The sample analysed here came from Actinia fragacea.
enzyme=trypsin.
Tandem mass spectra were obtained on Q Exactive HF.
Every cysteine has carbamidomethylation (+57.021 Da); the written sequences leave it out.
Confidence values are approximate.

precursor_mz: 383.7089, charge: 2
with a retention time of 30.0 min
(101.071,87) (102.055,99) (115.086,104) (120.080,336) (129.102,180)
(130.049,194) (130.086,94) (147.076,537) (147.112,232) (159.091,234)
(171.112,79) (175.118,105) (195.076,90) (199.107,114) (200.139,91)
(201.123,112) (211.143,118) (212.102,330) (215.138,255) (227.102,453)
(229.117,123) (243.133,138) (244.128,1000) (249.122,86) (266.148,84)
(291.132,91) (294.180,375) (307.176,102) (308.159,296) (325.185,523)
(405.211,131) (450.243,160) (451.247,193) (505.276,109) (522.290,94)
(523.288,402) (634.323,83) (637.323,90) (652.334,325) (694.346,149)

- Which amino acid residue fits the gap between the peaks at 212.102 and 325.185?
  Gap of 113.083 observed, consistent with residue mass 113.084 for leucine or isoleucine (L/I).

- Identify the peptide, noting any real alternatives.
  NPLPTPQ, 0.95

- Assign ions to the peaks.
  147.08 is y1, 244.13 is y2, 212.10 is b2, 325.19 is b3, 523.29 is b5, 130.05 is y1-17, 227.10 is y2-17, 195.08 is b2-17, 307.18 is b3-18, 308.16 is b3-17, 405.21 is b4-17, 505.28 is b5-18, 171.11 is int PT-28, 199.11 is int PT, 211.14 is int PL, 101.07 is imm. Q

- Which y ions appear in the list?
  y1 and y2.